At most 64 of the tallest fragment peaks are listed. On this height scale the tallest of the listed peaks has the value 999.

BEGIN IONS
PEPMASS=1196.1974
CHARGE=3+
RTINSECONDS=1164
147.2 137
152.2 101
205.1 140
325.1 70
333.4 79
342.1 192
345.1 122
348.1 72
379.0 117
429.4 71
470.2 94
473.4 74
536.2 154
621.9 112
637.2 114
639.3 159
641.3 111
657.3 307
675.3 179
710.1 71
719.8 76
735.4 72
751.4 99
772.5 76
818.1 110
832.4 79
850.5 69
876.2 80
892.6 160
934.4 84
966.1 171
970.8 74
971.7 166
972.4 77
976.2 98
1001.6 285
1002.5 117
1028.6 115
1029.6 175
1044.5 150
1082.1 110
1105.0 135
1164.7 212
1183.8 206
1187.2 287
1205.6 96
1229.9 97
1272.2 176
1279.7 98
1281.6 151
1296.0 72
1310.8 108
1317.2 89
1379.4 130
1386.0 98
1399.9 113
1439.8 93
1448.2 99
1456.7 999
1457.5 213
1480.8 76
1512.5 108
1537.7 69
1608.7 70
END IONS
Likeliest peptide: SGGGTGEEPGSQGLNGEAGPEDSTRETPSQEN(deam)GPTAK
Confidence: very low, 30%
Also possible: SGGGTGEEPGSQGLN(deam)GEAGPEDSTRETPSQENGPTAK - very low, 5%
Localization is not certain.
Matched peaks (first sequence):
147.2	y1+ +K
473.4	y5+
1029.6	y10+
1001.6	y19++
1187.2	y23++
1272.2	y25++ +GL
1456.7	y29++
971.7	y29+++
675.3	b8+
772.5	b9+ +P
1044.5	b12+ +GSQ
1164.7	b25++
1279.7	b27++ +ET
342.1	b5-H2O+
657.3	b8-H2O+

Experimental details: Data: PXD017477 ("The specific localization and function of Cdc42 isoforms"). Sample origin: Homo sapiens. The study asks whether the two splice isoforms of CDC42, the ubiquitous (CDC42u) and the brain isoform (CDC42b), bind different partners. GFP-tagged constitutively active forms of each isoform, and a GFP-only control, were expressed in HEK cells and pulled down with GFP-Trap beads. Co-precipitated proteins were identified by LC-MS/MS with 4 replicates per condition. Recorded for this sample: strain: HEK; material: cell lysate; extract: GFP-Trap immunoprecipitation, on-bead trypsin/LysC digest; time: 2 days after transfection. Protein cleavage by trypsin. For these measurements the instrument was Orbitrap Fusion and fragmentation was done by HCD. Fragment tolerance: 0.5 m/z.